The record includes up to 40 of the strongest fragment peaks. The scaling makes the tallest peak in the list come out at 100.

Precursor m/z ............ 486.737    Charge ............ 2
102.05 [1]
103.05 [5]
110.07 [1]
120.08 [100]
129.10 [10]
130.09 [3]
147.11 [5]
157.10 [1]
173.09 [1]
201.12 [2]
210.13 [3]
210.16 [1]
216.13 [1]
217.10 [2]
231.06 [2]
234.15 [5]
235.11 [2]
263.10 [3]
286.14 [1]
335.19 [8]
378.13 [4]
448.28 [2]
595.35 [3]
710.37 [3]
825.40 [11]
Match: FN[Deamidated]DFITSK (near certain)
Modified residues: deamidation on N2 | Theoretical neutral mass: 971.4600 Da | Matched intensity: 89% | Bond coverage: 7 of 7 | Protein: 6,7-dimethyl-8-ribityllumazine synthase (ribH, P11998) | Protein positions: 22-29 | Observed mass: 971.459 Da
Annotation:
- 120.08: imm(F)
- 129.10: y1-18
- 130.09: y1-17
- 147.11: y1
- 216.13: y2-18
- 231.06: internal N[Deamidated]D
- 234.15: y2
- 235.11: a2
- 263.10: b2
- 335.19: y3
- 378.13: b3
- 448.28: y4
- 595.35: y5
- 710.37: y6
- 825.40: y7

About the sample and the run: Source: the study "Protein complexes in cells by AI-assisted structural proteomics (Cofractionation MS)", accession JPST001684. The sample comes from Bacillus subtilis subsp. subtilis str. 168. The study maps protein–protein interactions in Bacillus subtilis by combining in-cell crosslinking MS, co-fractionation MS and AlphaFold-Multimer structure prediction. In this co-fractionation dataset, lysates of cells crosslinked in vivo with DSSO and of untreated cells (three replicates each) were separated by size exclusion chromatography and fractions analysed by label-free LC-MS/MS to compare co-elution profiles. Sample conditions: strain: 168. Proteolysis: trypsin. Measured on Q Exactive.